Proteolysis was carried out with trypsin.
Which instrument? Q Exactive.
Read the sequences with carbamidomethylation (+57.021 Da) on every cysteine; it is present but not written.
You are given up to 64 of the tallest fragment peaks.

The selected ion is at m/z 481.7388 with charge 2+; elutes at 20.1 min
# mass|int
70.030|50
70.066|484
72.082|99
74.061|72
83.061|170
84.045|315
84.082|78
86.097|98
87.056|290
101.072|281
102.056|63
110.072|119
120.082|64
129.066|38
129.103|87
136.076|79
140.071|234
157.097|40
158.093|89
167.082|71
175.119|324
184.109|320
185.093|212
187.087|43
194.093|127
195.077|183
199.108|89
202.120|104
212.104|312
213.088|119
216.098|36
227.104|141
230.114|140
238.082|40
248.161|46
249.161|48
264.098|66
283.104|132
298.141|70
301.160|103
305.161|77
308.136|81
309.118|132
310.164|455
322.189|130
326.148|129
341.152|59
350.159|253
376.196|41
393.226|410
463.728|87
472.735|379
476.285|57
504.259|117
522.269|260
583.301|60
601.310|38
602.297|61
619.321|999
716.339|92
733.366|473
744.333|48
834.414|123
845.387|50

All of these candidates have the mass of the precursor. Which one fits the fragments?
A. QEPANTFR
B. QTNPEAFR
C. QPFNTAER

QTNPEAFR, option B.

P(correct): 0.99
Labelled peaks: 70.066: P immonium, 74.061: T immonium, 84.045: E-H2O immonium, 87.056: N immonium, 101.072: a1, 102.056: E immonium, 120.082: F immonium, 158.093: y1-NH3, 175.119: y1, 199.108: internal-PE-CO, 202.120: a2, 212.104: b2-H2O, 213.088: b2-NH3, 216.098: internal-TN, 227.104: internal-PE, 230.114: b2, 298.141: internal-PEA, 301.160: y5-H2O²⁺, 305.161: y2-NH3, 310.164: y5²⁺, 322.189: y2, 326.148: b3-H2O, 376.196: y3-NH3, 393.226: y3, 472.735: precursor-H2O²⁺, 504.259: y4-H2O, 522.269: y4, 601.310: y5-H2O, 602.297: y5-NH3, 619.321: y5, 716.339: y6-NH3, 733.366: y6, 834.414: y7